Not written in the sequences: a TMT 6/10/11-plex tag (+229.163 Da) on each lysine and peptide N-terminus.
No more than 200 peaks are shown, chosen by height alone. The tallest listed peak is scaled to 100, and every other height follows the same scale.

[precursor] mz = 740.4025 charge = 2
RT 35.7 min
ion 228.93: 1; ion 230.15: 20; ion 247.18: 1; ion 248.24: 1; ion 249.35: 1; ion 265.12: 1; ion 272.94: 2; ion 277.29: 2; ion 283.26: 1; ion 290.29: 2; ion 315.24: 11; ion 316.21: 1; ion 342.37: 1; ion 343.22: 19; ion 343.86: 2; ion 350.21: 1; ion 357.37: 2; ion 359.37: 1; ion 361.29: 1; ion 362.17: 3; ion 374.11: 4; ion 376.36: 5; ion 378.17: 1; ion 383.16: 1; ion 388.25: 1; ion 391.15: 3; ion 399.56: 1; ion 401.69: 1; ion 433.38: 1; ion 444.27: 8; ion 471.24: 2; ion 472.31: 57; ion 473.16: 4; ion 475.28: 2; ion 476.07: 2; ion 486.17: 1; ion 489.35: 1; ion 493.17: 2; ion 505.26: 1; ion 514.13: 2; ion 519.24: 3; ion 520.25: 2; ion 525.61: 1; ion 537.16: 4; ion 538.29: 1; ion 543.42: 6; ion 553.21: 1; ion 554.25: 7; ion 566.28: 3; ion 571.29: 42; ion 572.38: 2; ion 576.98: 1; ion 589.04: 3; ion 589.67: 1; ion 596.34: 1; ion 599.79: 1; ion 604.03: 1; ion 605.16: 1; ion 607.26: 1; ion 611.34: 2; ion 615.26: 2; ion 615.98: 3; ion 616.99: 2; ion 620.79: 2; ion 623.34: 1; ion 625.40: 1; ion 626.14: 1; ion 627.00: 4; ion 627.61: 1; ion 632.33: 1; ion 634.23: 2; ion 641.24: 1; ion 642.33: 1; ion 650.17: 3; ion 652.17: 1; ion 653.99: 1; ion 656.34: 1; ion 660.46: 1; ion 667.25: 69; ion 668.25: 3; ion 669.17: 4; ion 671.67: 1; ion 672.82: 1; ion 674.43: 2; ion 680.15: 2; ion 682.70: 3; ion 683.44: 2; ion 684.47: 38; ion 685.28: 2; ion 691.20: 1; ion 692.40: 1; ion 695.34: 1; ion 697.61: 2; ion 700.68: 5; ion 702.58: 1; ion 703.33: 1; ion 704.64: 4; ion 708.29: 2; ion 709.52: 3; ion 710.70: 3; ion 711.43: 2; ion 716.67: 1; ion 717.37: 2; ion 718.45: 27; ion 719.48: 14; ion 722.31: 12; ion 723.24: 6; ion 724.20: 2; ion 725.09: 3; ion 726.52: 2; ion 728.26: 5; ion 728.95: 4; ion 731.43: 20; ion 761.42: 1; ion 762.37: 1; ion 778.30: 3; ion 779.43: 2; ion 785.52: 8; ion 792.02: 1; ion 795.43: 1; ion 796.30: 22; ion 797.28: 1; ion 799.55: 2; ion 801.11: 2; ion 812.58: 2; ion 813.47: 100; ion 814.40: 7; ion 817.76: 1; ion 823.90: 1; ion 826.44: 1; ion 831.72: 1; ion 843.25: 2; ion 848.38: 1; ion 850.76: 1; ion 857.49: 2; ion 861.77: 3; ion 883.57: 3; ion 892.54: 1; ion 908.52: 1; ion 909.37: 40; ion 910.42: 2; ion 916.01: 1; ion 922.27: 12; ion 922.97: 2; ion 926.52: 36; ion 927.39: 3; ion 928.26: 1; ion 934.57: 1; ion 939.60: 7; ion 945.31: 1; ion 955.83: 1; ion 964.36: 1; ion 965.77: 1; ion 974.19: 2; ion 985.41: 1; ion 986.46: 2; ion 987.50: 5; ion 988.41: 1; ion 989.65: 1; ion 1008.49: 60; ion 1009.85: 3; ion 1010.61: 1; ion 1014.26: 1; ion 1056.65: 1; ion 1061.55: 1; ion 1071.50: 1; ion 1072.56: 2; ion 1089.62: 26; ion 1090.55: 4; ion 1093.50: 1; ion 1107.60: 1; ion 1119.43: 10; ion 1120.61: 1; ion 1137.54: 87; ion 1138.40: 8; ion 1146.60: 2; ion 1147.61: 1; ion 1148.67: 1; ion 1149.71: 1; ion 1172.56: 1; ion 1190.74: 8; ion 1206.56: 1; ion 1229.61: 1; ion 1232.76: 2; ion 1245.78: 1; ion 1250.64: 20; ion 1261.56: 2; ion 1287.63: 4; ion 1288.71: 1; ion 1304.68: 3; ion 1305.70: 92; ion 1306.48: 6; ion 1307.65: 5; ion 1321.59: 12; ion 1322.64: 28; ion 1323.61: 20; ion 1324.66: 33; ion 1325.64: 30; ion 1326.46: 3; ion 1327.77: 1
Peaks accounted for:
391.15  y3
554.25  y4
667.25  y5
796.30  y6
909.37  y7
1008.49  y8
1137.54  y9
343.22  b1
472.31  b2
571.29  b3
684.47  b4
813.47  b5
926.52  b6
1089.62  b7
1190.74  b8
1305.70  b9
374.11  y3-NH3
537.16  y4-NH3
650.17  y5-NH3
778.30  y6-H2O
1119.43  y9-H2O
1287.63  b9-H2O
315.24  a1
444.27  a2
543.42  a3
785.52  a5
731.43  p-H2O++
473.16  b2 isotope
538.29  y4-NH3 isotope
572.38  b3 isotope
668.25  y5 isotope
685.28  b4 isotope
779.43  y6-H2O isotope
797.28  y6 isotope
814.40  b5 isotope
910.42  y7 isotope
927.39  b6 isotope
1090.55  b7 isotope
1120.61  y9-H2O isotope
1138.40  y9 isotope
1288.71  b9-H2O isotope
Best candidate: IEVIEIM(+31.99)TDR
Estimated confidence: 90%
Next best: none
PTMs: dioxidation on M7
Molecular formula: C60[13C]4H111N14[15N]O22S
Calculated mass: 1478.7853 Da
Precursor mass error: +3.5 ppm
Share of listed intensity explained: 63%
Bonds covered: 9 of 9
Precursor neutral mass: 1478.790 Da

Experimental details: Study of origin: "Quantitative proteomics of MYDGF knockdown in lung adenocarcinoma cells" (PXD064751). In terms of species, the sample is from Homo sapiens. Proteins were digested with trypsin. Peptides were fragmented with CID and the spectra were recorded on Orbitrap Fusion Lumos. Fragments were measured at unit resolution, so match them within 0.5 m/z.